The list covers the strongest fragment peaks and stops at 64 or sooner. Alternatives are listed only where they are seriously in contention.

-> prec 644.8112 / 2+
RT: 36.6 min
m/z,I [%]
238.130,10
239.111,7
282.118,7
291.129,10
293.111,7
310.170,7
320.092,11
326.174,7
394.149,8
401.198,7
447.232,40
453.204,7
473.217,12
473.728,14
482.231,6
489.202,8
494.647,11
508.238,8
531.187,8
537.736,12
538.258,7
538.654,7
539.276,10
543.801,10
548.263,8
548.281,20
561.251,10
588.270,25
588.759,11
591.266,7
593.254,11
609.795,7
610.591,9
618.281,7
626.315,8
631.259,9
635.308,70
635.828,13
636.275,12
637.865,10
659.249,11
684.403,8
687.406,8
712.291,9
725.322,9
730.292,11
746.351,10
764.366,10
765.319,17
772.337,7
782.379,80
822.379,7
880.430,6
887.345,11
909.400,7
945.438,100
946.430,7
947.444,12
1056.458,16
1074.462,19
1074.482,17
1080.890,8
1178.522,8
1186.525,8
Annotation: y7 (945.438), y6 (782.379), y5 (635.308), y3 (447.232), y9++ (588.270), y4 (548.281), y8 (1074.482), y8-H2O (1056.458), y7++ (473.217), y8++ (537.736), y6-H2O (764.366), b3-H2O (326.174), y5-NH3 (618.281), internal EY (293.111), y2 (310.170), internal TH (239.111)
Leading candidate: LTEYFSTHYK, 99%
Elemental formula: C61H85N13O18 | Monoisotopic mass: 1287.6136 Da | Error: -4.4 ppm | Intensity explained: 49% | Bonds covered: 8 of 9 | Observed mass: 1287.608 Da | Order not shown by the fragments: Y9-K10

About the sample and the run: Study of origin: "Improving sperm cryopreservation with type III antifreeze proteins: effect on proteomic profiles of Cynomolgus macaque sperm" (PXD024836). Recorded for this sample: organism: Macaca fascicularis; material: sperm. The protein sample was treated with trypsin for digestion. These spectra were measured on timsTOF Pro.